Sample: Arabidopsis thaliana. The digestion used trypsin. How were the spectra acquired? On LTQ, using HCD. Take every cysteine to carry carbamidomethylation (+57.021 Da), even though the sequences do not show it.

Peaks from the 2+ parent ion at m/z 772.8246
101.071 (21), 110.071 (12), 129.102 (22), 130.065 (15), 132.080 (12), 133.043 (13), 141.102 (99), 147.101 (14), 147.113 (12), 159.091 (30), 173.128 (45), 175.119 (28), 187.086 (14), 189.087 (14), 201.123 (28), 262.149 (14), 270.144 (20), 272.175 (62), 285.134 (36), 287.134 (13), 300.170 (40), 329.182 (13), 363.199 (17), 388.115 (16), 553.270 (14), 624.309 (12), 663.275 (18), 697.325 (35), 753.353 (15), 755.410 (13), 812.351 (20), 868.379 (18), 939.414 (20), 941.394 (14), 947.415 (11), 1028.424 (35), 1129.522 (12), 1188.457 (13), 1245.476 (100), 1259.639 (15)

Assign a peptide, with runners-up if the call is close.
1. IWGCSEDGNYTSR (prob. 99%)

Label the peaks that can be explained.
133.043	imm C(cam)
159.091	imm W
175.119	y1
189.087	int(TS)
262.149	y2
272.175	a2
300.170	b2
363.199	y3
697.325	y6
812.351	y7
941.394	y8
1028.424	y9
1188.457	y10
1245.476	y11

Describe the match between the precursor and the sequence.
The computed m/z is 772.8254; the error is therefore -1.0 ppm.

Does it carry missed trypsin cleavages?
No missed sites.